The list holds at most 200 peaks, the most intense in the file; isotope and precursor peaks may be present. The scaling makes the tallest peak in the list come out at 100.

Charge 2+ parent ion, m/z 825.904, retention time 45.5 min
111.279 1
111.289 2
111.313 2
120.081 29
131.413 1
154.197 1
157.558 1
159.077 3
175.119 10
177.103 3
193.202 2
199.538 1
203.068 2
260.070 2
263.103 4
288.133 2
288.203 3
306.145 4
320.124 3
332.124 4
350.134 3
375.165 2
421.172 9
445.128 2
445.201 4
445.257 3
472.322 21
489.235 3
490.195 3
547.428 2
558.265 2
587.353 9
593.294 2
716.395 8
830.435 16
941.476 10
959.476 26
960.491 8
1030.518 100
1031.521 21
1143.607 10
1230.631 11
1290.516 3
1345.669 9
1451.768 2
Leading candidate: TGFN(deam)SIAENEDALLR [0.99]
PTMs: deamidation on N4; Theoretical neutral mass: 1649.7897 Da; Bonds covered: 12 of 14; Observed mass: 1649.793 Da; Order taken from the database: T1-G2, A12-L13
Ions assigned: y1 (175.119), y2 (288.203), y4 (472.322), y5 (587.353), y6 (716.395), y7 (830.435), y8 (959.476), y9 (1030.518), y10 (1143.607), y11 (1230.631), y12 (1345.669), b2 (159.077), b3 (306.145), b4 (421.172), y8-H2O (941.476), b3-H2O (288.133), b5-H2O (490.195), int N(deam)S (203.068), int FN(deam) (263.103), int GFN(deam) (320.124), int FN(deam)S-H2O (332.124), int FN(deam)S (350.134), imm(F) (120.081), y9 13C (1031.521)

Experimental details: The origin of the sample is Homo sapiens. Precursor fragmentation: HCD.